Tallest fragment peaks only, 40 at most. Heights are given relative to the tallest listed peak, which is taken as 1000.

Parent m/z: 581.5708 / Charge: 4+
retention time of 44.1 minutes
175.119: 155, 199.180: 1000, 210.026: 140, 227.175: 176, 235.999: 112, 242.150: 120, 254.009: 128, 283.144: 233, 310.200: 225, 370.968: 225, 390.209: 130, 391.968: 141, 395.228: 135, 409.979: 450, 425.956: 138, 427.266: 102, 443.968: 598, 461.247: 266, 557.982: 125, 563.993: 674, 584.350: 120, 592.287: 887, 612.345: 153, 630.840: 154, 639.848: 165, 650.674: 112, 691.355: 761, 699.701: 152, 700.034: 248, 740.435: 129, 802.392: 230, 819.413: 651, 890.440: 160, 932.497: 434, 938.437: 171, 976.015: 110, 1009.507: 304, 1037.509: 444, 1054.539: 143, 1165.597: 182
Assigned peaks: 175.119 [y1]; 199.180 [a2]; 227.175 [b2]; 242.150 [internal LQ]; 390.209 [y3]; 461.247 [y4]; 557.982 [y15^3+]; 592.287 [y5]; 650.674 [y17^3+]; 691.355 [y6]; 699.701 [y18^3+]; 700.034 [y18^3+ M+1]; 802.392 [y7-NH3]; 819.413 [y7]; 932.497 [y8]
Proposed peptide: LIFYDLRGEGVKLQVMATNR
Est. probability: 99%
Alternatives: none in contention
Chemical formula: C104H171N29O29S | Calculated mass: 2322.2518 Da | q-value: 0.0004 | Precursor neutral mass: 2322.254 Da

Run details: The sample originates from Salmo salar. Sample conditions: material: skin mucus; time: 7 weeks of feeding. The proteins had been digested by trypsin. Spectra were acquired by HCD fragmentation; the instrument was Q Exactive.